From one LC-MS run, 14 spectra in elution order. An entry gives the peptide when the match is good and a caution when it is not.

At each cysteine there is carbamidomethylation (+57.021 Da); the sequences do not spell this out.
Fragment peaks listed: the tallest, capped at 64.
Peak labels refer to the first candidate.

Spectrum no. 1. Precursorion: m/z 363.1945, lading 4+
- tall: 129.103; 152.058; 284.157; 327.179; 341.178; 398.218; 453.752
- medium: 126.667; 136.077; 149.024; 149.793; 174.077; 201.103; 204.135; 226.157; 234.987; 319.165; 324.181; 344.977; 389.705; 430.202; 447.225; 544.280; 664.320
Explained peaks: {"204.135": "y2 +GK", "319.165": "y3 +D", "447.225": "y4 +Q", "544.280": "y5 +P", "284.157": "b4 2+", "341.178": "b5 2+ +N", "389.705": "b6 2+ +P", "453.752": "b7 2+ +K", "129.103": "y1-H2O", "430.202": "y4-NH3", "324.181": "b2-NH3", "664.320": "b5-NH3", "226.157": "PK internal"}
Call: [+27.9949]-RRPENPKPQDGK - 0.80
Observed mass: 1448.749 Da

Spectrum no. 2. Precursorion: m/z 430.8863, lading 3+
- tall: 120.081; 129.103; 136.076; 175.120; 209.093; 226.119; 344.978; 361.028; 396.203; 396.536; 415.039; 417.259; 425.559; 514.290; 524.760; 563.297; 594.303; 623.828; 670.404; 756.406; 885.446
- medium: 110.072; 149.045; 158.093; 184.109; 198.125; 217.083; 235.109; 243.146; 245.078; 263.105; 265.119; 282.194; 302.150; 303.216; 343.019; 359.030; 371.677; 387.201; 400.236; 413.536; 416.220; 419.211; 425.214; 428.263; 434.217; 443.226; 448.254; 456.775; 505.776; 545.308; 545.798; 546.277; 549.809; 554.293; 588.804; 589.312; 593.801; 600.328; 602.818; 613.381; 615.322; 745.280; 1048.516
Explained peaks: {"175.120": "y1 +R", "303.216": "y2 +K", "417.259": "y3 +N", "756.406": "y6 +D[-18.0106]EI", "885.446": "y7 +E", "443.226": "y7 2+", "1048.516": "y8 +Y", "524.760": "y8 2+", "588.804": "y9 2+ +K", "243.146": "b2 +NK", "158.093": "y1-NH3", "400.236": "y3-NH3", "434.217": "y7-H2O 2+", "226.119": "b2-NH3", "425.214": "precursor-NH3 3+", "136.076": "immonium Y"}
Call: NKYED[-18.0106]EINKR - 0.65 or NKYEDE[-18.0106]INKR - 0.20
Localization is not certain.
Observed mass: 1289.637 Da

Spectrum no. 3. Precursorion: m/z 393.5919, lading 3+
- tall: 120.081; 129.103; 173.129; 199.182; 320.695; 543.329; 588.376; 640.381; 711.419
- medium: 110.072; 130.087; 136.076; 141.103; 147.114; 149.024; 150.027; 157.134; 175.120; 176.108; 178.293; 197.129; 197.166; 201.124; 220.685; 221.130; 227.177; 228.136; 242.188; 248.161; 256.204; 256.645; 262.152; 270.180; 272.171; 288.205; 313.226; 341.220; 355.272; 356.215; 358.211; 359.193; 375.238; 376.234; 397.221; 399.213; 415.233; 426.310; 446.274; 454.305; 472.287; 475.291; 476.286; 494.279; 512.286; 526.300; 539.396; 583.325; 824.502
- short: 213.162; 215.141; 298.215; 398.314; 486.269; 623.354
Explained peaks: {"147.114": "y1 +K", "446.274": "y3 +E[+14.0157]R", "543.329": "y4 +P", "272.171": "y4 2+", "640.381": "y5 +P", "320.695": "y5 2+", "711.419": "y6 +A", "356.215": "y6 2+", "824.502": "y7 +I", "242.188": "b2 +IK", "355.272": "b3 +I", "539.396": "b5 +IA", "129.103": "y1-H2O", "130.087": "y1-NH3", "526.300": "y4-NH3", "623.354": "y5-NH3", "298.215": "IIA internal", "397.221": "PE[+14.0157]R internal", "426.310": "KIIA internal"}
Call: IKIIAPPE[+14.0157]RK - 0.55 or IKIIAPPER[+14.0157]K - 0.35
Localization is not certain.
Observed mass: 1177.754 Da

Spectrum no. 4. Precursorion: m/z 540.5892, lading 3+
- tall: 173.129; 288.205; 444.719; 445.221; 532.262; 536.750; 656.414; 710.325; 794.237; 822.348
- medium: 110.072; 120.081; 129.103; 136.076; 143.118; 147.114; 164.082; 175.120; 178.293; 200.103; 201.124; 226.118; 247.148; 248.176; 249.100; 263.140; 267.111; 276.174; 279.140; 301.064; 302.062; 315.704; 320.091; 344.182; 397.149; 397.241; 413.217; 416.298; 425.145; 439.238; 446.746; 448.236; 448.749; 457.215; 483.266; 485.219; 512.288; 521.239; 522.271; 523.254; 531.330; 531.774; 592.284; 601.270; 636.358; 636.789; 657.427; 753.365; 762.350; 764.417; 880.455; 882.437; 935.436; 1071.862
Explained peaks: {"175.120": "y1 +R", "592.284": "y4 +ECK", "822.348": "y6 +S[+27.9949]D", "935.436": "y7 +I", "536.750": "y8 2+ +H", "601.270": "y9 2+ +E", "636.789": "y10 2+ +A", "710.325": "y11 2+ +F", "201.124": "b2 +TV", "173.129": "a2", "485.219": "FAEH internal", "110.072": "immonium H", "120.081": "immonium F"}
Call: TVFAEHIS[+27.9949]DECKR - 0.85
Observed mass: 1618.746 Da; Stretches of unproven order: T1-V2, S8-D9, E10-K12

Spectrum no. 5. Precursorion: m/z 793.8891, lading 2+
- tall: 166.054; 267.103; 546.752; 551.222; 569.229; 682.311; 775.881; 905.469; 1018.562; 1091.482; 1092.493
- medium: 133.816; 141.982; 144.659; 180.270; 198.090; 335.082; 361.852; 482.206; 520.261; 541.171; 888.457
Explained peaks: {"166.054": "y1 +M[+15.9949]", "267.103": "y2 +T", "569.229": "y6", "682.311": "y7 +L", "905.469": "b8", "1018.562": "b9 +L", "551.222": "y6-H2O", "888.457": "b8-NH3"}
Call: KDLYANTVLSGGTTM[+15.9949] - 0.85
Observed mass: 1585.764 Da; Stretches of unproven order: K1-V8, S10-T13

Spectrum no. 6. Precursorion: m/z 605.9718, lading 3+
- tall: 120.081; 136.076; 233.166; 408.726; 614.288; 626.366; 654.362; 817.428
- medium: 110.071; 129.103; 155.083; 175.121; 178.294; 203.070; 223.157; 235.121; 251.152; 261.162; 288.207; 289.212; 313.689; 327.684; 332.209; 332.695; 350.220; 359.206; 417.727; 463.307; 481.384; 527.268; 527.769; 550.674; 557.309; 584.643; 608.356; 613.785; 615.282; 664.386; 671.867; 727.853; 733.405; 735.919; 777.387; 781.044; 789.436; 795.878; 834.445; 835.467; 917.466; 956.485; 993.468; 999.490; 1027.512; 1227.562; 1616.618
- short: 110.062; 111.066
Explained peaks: {"175.121": "y1 +R", "557.309": "y5", "654.362": "y6 +P", "327.684": "y6 2+", "817.428": "y7 +Y", "251.152": "b2 +HI", "350.220": "b3 +V", "463.307": "b4 +L", "664.386": "b7 +SGG", "332.695": "b7 2+", "999.490": "b10 +STM[+15.9949]", "332.209": "b3-H2O", "733.405": "b8-H2O", "834.445": "b9-H2O", "417.727": "b9-H2O 2+", "223.157": "a2", "584.643": "precursor-CH4SO 3+", "110.071": "immonium H", "136.076": "immonium Y"}
Call: HIVLSGGSTM[+15.9949]YPGLPS[+27.9949]R - 0.15 or HIVLSGGST[+27.9949]M[+15.9949]YPGLPSR - 0.15
Localization is not certain.
Observed mass: 1814.894 Da

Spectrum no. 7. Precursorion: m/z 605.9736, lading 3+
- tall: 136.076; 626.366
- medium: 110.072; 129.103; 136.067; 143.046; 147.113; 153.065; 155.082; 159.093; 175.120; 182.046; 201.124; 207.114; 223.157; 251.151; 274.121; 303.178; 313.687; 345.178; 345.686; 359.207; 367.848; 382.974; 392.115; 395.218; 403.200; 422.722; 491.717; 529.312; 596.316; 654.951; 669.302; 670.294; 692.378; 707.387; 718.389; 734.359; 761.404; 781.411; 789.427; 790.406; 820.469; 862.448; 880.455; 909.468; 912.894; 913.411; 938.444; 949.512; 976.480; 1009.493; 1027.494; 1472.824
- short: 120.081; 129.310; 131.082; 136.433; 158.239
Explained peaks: {"175.120": "y1 +R", "359.207": "y3 +PS", "529.312": "y5 +GL", "626.366": "y6 +P", "313.687": "y6 2+", "789.427": "y7 +Y", "395.218": "y7 2+", "251.151": "b2 +HI", "692.378": "b7", "880.455": "b9 +ST", "1027.494": "b10 +M[+15.9949]", "761.404": "b8-H2O", "862.448": "b9-H2O", "223.157": "a2", "155.082": "PG internal", "110.072": "immonium H", "136.076": "immonium Y"}
Call: HIVLS[+27.9949]GGSTM[+15.9949]YPGLPSR - 0.75 or HIVLSGGS[+27.9949]TM[+15.9949]YPGLPSR - 0.05
Localization is not certain.
Observed mass: 1814.899 Da

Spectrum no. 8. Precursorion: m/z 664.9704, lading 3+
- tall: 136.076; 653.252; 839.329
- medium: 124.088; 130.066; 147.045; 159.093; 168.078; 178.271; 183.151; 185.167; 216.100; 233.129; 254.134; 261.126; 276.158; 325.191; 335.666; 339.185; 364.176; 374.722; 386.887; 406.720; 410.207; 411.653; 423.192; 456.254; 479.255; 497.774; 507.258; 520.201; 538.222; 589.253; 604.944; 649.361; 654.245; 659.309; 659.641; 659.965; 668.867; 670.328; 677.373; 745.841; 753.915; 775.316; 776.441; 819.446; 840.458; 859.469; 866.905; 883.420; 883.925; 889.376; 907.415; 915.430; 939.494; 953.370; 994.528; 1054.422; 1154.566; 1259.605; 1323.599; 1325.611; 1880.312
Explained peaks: {"276.158": "y2 +EK", "423.192": "y3 +M[+15.9949]", "538.222": "y4 +D", "653.252": "y5 +D", "839.329": "y6 +W", "953.370": "y7 +N", "1054.422": "y8 +T", "745.841": "y12 2+", "866.905": "y14 2+ +IE", "915.430": "y15 2+ +P", "261.126": "b2 +YP", "939.494": "b8", "130.066": "y2-NH3 2+", "589.253": "y5-CH4SO", "411.653": "y6-NH3 2+", "889.376": "y7-CH4SO", "233.129": "a2", "659.309": "precursor-NH3 3+", "216.100": "TN internal", "136.076": "immonium Y", "159.093": "immonium W", "659.641": "precursor-NH3 3+ isotope"}
Call: YPIEH[+15.9949]GIITNWDDM[+15.9949]EK - 0.70
Observed mass: 1991.889 Da

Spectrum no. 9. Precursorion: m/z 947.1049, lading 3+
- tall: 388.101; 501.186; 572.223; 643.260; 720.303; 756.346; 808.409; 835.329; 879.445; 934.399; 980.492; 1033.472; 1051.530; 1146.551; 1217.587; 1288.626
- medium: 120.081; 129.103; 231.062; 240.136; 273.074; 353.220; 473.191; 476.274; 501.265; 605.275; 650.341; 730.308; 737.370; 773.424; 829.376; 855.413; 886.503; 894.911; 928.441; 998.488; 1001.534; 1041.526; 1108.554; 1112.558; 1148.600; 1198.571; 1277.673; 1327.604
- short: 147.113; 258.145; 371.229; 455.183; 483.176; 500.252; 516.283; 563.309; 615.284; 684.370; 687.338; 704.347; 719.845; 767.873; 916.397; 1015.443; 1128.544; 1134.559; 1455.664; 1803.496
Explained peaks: {"147.113": "y1 +K", "476.274": "y4 +SLE", "563.309": "y5 +S", "650.341": "y6 +S", "737.370": "y7 +S", "808.409": "y8 +A", "879.445": "y9 +A", "258.145": "b2 +EK", "371.229": "b3 +L", "129.103": "y1-H2O", "240.136": "b2-H2O", "353.220": "b3-H2O", "120.081": "immonium F"}
Call: EKLCYVALDFEQEMAMAASSSSLEK picked at isotope +2 - 0.75 or EKLCYVALDFEQ[+0.9840]EMAMAASSSSLEK picked at isotope +1 - 0.15
The extra dalton could be deamidation or an isotope peak.
Observed mass: 2838.293 Da (M+2 peak)

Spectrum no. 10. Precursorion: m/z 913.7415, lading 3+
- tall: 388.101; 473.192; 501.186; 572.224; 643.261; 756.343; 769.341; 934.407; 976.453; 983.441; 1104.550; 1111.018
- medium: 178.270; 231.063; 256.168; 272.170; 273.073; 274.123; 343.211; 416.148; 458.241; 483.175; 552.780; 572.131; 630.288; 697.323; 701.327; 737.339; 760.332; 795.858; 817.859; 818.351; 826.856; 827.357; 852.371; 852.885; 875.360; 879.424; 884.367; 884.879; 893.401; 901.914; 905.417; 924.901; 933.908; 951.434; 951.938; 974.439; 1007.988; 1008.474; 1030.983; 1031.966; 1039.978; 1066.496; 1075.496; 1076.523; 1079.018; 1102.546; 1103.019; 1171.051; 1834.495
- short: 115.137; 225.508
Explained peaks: {"343.211": "y3 +APR", "458.241": "y4 +D", "630.288": "y6 +GD", "701.327": "y7 +A", "905.417": "y9 +GF", "976.453": "y10 +A", "1104.550": "y11 +K", "552.780": "y11 2+", "231.063": "b2 +DD"}
Call: DDDIAALVVDN[+0.9840]GSGMCKAGFAGDDAPR picked at isotope +1 - 0.85
Observed mass: 2738.203 Da (M+1 peak); Stretches of unproven order: D3-C16, G19-F20, G22-D23, A25-R27

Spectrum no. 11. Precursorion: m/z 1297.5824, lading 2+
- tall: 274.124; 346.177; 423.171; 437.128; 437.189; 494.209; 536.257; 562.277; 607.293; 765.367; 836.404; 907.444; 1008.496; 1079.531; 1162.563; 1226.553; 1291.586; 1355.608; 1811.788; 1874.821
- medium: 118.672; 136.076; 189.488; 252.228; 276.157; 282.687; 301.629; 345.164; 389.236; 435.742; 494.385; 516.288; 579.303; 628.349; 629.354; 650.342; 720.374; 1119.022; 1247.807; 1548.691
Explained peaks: {"276.157": "y2 +EK", "389.236": "y3 +L", "650.342": "y6 +SSS", "765.367": "y7 +S[+27.9949]", "836.404": "y8 +A", "907.444": "y9 +A", "1008.496": "y10 +T", "1079.531": "y11 +A", "1226.553": "y12 +M[+15.9949]", "1355.608": "y13 +E", "1874.821": "y17", "274.124": "b2 +LC", "437.189": "b3 +Y", "536.257": "b4 +V", "607.293": "b5 +A", "720.374": "b6 +L", "1162.563": "y12-CH4SO", "1811.788": "b16-H2O", "579.303": "a5", "423.171": "CYV internal", "494.209": "CYVA internal", "136.076": "immonium Y"}
Call: LCYVALDFEQEM[+15.9949]ATAAS[+27.9949]SSSLEK - 0.80
Observed mass: 2593.150 Da

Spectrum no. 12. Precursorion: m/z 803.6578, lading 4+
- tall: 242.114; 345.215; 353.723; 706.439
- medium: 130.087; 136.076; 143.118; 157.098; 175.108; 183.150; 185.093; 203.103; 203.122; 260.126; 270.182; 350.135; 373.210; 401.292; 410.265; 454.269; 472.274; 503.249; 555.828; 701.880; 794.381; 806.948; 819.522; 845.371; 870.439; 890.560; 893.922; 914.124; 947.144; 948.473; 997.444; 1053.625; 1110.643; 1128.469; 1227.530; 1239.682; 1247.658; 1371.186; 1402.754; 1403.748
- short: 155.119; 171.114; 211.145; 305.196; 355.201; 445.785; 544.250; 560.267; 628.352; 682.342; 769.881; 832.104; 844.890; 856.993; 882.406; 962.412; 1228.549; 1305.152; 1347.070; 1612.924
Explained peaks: {"401.292": "y3 +ILR", "305.196": "y5 2+ +HA", "706.439": "y6 +P", "353.723": "y6 2+", "819.522": "y7 +L", "410.265": "y7 2+", "890.560": "y8 +A", "445.785": "y8 2+", "1053.625": "y9 +Y", "1110.643": "y10 +G", "555.828": "y10 2+", "1239.682": "y11 +E", "1402.754": "y12 +Y", "701.880": "y12 2+", "806.948": "y14 2+ +PI", "1247.658": "y23 2+", "832.104": "y23 3+", "1305.152": "y24 2+ +D", "870.439": "y24 3+", "914.124": "y25 3+ +M", "947.144": "y26 3+ +V", "203.103": "b2 +TT", "260.126": "b3 +G", "373.210": "b4 +I", "472.274": "b5 +V", "345.215": "y6-NH3 2+", "185.093": "b2-H2O", "242.114": "b3-H2O", "355.201": "b4-H2O", "454.269": "b5-H2O", "175.108": "a2", "143.118": "GI-CO internal", "157.098": "GV internal", "171.114": "GI internal", "183.150": "PI-CO internal", "211.145": "PI internal", "270.182": "GIV internal", "350.135": "YEG internal", "503.249": "PIYE internal", "136.076": "immonium Y", "1403.748": "y12 isotope"}
Call: TTGIVMDS[+27.9949]GDGVTHTVPIYEGYALPHAILR - 0.40 or TTGIVMDSGDGVTHT[+27.9949]VPIYEGYALPHAILR - 0.25 or TTGIVMDSGDGVT[+27.9949]HTVPIYEGYALPHAILR - 0.20
Localization is not certain.
Observed mass: 3210.602 Da

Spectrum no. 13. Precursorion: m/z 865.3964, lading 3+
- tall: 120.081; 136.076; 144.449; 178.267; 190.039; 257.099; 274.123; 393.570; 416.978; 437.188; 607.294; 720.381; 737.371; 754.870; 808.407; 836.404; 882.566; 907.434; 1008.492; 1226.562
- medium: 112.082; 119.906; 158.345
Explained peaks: -
Call: no confident match
Observed mass: 2593.167 Da

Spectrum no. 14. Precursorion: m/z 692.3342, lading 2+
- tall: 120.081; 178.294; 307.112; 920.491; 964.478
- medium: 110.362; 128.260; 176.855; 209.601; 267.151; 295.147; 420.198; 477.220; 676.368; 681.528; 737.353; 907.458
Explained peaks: {"737.353": "y6", "907.458": "y8 +GL", "964.478": "y9 +G", "307.112": "b2 +[+27.9949]-MF", "420.198": "b3 +I", "477.220": "b4 +G", "120.081": "immonium F"}
Call: [+27.9949]-MFIGGLSWDTTK - 0.40
Observed mass: 1382.654 Da

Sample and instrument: The sample was taken from Homo sapiens. The sample was digested using trypsin. Instrument = LTQ Orbitrap; fragmentation = HCD.